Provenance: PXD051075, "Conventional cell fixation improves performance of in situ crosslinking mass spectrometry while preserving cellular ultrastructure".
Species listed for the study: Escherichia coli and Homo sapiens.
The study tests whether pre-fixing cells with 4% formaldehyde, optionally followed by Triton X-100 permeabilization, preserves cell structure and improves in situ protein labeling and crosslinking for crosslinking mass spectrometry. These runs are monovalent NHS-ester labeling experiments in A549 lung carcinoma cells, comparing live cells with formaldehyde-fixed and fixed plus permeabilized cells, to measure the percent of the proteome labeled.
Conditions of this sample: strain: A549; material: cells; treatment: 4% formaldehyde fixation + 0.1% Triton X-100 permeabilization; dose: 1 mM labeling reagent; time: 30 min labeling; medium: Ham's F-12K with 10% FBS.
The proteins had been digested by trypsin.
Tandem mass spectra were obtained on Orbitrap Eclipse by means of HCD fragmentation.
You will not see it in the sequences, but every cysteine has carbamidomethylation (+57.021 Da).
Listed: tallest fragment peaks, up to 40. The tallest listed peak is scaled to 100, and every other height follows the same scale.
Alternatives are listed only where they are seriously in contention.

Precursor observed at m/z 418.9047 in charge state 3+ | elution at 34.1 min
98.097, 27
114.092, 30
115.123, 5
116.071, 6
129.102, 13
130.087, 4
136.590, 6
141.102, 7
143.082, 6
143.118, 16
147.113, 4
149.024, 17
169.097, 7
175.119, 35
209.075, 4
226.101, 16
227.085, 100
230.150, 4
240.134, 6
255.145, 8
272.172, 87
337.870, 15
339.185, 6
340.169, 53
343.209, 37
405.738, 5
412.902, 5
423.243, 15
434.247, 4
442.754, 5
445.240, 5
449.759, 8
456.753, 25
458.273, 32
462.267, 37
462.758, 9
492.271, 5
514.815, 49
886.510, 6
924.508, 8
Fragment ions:
| m/z | ion |
|---|---|
| 136.590 | y2^2 |
| 175.119 | y1 |
| 255.145 | y2-NH3 |
| 272.172 | y2 |
| 343.209 | y3 |
| 412.902 | prec-H2O^3 |
| 456.753 | b8^2 |
| 492.271 | b9^2 |
First choice: MISVRLPDAPR (confidence 90%)
Modified residues: none
Chemical formula: C54H95N17O15S
Mass error: +0.7 ppm
Intensity explained: 28%
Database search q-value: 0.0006
Protein: Uncharacterized protein (AU473_01410, A0AAN1E625)
Residues: 1-11
Taxon: Escherichia coli
Measured neutral mass: 1253.692 Da
Order not fixed by the main ion series: M1-D8